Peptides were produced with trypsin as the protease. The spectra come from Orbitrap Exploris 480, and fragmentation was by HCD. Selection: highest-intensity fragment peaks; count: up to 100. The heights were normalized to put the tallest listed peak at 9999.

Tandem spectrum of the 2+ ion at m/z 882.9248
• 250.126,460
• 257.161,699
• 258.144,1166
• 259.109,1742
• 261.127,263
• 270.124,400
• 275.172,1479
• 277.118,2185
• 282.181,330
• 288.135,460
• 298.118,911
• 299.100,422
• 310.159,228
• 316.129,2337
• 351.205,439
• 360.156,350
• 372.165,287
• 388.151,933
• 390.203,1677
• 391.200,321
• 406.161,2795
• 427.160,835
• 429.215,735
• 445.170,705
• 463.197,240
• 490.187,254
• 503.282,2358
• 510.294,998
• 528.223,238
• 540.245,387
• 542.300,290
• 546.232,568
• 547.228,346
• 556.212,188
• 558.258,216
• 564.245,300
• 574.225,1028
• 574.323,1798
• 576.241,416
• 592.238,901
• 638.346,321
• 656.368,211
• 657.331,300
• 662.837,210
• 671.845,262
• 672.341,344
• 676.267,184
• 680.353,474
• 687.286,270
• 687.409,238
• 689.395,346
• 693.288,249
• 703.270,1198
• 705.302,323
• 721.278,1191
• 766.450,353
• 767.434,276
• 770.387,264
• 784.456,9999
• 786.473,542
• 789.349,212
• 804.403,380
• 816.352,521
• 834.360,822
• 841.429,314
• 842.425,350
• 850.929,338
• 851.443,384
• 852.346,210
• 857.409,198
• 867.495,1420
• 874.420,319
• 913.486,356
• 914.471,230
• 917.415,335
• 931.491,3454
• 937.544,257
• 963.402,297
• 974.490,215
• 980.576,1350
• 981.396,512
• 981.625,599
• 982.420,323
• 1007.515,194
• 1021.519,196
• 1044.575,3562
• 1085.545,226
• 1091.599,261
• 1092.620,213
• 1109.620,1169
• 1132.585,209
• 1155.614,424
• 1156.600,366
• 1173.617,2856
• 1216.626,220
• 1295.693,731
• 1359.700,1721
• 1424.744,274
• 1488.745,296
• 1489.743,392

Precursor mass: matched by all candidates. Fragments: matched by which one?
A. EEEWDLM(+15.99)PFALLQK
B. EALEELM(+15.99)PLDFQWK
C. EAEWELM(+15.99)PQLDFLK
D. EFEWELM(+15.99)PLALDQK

Candidate D, EFEWELM(+15.99)PLALDQK.

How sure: very strong
Peak labels:
- 784.456: y7+
- 1044.575: y9+
- 931.491: y8+
- 1173.617: y10+
- 406.161: b3+
- 503.282: y4+
- 316.129: internal-EW
- 277.118: b2+
- 574.323: y5+
- 259.109: b2-H2O+
- 1359.700: y11+
- 390.203: y3+
- 275.172: y2+
- 867.495: y8-CH4SO+
- 980.576: y9-CH4SO+
- 703.270: b5-H2O+
- 721.278: b5+
- 1109.620: y10-CH4SO+
- 258.144: y2-NH3+
- 574.225: b4-H2O+
- 510.294: internal-PLALD
- 388.151: b3-H2O+
- 298.118: internal-EW-H2O
- 592.238: b4+
- 427.160: internal-EWE-H2O
- 834.360: b6+
- 429.215: internal-WEL
- 1295.693: y11-CH4SO+
- 445.170: internal-EWE
- 257.161: y2-H2O+
- 816.352: b6-H2O+
- 981.396: b7+
- 680.353: y11++
- 288.135: internal-EW-CO
- 1155.614: y10-H2O+
- 1489.743: y12+ 13C
- 1156.600: y10-NH3+
- 913.486: y8-H2O+
- 766.450: y7-H2O+
- 672.341: y11-NH3++ 13C
- 850.929: p-CH4SO++
- 282.181: internal-PLA
- 638.346: internal-PLALDQ
- 874.420: p-NH3++
- 564.245: a4+
- 1488.745: y12+
- 767.434: y7-NH3+
- 1424.744: y12-CH4SO+
- 261.127: internal-LM(+15.99)
- 671.845: y11-NH3++
- 693.288: a5+
- 463.197: internal-FEW
- 687.409: y6+
- 914.471: y8-NH3+
- 558.258: internal-EWEL